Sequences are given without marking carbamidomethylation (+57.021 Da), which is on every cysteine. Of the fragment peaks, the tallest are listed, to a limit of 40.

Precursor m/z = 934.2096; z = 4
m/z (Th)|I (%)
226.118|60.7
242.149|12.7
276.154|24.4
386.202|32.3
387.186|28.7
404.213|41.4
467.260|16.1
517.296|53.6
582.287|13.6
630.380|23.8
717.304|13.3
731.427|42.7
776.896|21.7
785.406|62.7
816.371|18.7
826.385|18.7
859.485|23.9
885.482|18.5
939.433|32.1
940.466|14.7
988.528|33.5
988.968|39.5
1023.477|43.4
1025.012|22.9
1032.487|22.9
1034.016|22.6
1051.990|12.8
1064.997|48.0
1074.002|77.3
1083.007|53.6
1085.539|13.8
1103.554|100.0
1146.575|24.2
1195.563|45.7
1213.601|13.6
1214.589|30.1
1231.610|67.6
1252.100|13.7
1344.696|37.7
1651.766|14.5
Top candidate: SGSVEQEVSKS[+79.9663]PTRVPEVSTPQLQDEQTLIQEK (0.80); alternatively SGSVEQEVS[+79.9663]KSPTRVPEVSTPQLQDEQTLIQEK (0.10); alternatively SGSVEQEVSKSPT[+79.9663]RVPEVSTPQLQDEQTLIQEK (0.10)
The doubt is over which residue is modified.
Neutral mass: 3732.809 Da
Assignments, assuming the first: 226.118 = int PQ; 242.149 = int QL; 276.154 = y2; 386.202 = y3-H2O; 387.186 = y3-NH3; 404.213 = y3; 467.260 = int PQLQ; 517.296 = y4; 582.287 = int PQLQD; 630.380 = y5; 717.304 = b7; 731.427 = y6; 776.896 = y13-NH3^2; 785.406 = y13^2; 816.371 = b8; 826.385 = b15^2; 859.485 = y7; 939.433 = b17^2; 988.528 = y8; 988.968 = b18^2; 1023.477 = b19-H2O^2; 1032.487 = b19^2; 1034.016 = b20-H3PO4^2; 1074.002 = b20-H2O^2; 1083.007 = b20^2; 1085.539 = y9-H2O; 1103.554 = y9; 1146.575 = b22-H3PO4^2; 1195.563 = b22^2; 1213.601 = y10-H2O; 1214.589 = y10-NH3; 1231.610 = y10; 1252.100 = b23^2; 1344.696 = y11; 1651.766 = b15

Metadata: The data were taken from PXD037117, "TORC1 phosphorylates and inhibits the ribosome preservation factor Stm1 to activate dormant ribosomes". Species listed for the study: Saccharomyces cerevisiae and Homo sapiens. Conditions of this sample: extract: phosphopeptides (Fe(III)-IMAC enrichment). Acquisition instrument: Orbitrap Fusion Lumos.